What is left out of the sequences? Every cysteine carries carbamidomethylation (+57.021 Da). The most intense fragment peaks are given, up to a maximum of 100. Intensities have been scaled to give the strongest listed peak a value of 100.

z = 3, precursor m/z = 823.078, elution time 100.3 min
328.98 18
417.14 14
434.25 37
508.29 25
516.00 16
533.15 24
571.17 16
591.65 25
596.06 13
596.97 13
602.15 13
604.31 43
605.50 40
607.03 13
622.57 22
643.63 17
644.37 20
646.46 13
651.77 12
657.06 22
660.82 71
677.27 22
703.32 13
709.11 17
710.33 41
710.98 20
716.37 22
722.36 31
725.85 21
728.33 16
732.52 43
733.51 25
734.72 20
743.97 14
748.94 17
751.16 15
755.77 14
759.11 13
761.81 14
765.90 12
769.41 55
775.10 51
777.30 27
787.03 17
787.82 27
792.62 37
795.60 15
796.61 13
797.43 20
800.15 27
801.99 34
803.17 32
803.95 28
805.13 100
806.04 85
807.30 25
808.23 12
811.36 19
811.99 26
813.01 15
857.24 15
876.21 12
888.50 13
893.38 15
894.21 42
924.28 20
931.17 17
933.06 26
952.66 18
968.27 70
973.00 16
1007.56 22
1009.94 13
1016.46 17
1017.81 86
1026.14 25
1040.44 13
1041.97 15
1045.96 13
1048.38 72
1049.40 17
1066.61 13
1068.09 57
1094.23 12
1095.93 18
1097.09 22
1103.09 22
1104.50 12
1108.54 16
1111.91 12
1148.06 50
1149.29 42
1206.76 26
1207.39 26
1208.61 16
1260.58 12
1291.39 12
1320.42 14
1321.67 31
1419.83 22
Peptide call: AELACVYSSLILVDDDVAVTGEK - 99%
Chemical formula: C107H175N25O39S; Bonds covered: 13 of 22; Measured neutral mass: 2466.212 Da; Residues the ladder does not order: A1-A4, C5-V6, G21-K23
Fragment assignments:
- 434.25: y4
- 533.15: y5
- 604.31: y6
- 703.32: y7
- 1048.38: y10
- 1260.58: y12
- 743.97: y14(2+)
- 1041.97: y19(2+)
- 644.37: b6
- 807.30: b7
- 894.21: b8
- 660.82: b12(2+)
- 1419.83: b13
- 710.33: b13(2+)
- 968.27: b18(2+)
- 1017.81: b19(2+)
- 1068.09: b20(2+)
- 417.14: y4-NH3
- 808.23: b7+i
- 1049.40: y10+i

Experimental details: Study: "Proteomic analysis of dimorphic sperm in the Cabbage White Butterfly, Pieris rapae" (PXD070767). The specimen is from Pieris rapae rapae. The study characterizes the sperm proteome of the Cabbage White butterfly, comparing fertilizing eupyrene sperm with anucleate apyrene sperm. Sperm morphs were separated by panning from wild-caught adult males, pooled three males per biological replicate (six per morph), and analyzed label-free with technical replicates. The sample: health: wild-caught adult male. Digested with trypsin. Recorded with CID fragmentation (instrument: Orbitrap Fusion Lumos). Low-resolution MS/MS; allow 0.5 m/z on fragment masses.